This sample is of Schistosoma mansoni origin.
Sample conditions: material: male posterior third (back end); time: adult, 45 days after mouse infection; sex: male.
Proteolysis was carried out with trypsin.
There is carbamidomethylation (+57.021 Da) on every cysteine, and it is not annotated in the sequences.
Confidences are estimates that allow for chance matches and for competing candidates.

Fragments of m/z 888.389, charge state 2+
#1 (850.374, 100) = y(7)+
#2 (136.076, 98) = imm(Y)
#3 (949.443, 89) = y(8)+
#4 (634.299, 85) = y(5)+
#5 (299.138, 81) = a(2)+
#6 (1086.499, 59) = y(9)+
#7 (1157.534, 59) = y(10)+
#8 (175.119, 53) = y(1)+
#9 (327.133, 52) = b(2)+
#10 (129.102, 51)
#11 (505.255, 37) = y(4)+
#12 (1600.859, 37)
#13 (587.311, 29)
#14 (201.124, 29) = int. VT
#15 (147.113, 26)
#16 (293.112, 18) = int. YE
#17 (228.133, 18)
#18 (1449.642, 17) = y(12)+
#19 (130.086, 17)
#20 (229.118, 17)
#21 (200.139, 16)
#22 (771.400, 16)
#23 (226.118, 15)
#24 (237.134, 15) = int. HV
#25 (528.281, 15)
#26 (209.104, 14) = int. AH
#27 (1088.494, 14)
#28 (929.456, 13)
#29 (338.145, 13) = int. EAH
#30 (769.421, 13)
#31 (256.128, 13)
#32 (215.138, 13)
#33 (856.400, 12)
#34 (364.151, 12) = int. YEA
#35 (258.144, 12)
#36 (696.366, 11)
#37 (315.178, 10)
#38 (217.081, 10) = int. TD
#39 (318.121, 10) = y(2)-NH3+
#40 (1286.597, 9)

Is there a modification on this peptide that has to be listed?
No, nothing to report.

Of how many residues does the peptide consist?
14 residues.

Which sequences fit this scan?
- YYYEAHVTDEGLCR | 99%

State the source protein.
ATP-dependent RNA helicase (A0A3Q0KRM8), residues 135 to 148.

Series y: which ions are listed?
y1, y4, y5, y7, y8, y9, y10 and y12.

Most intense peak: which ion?
For m/z 850.374, the assignment is y(7)+: the last 7 residues (TDEGLCR), charge 1+.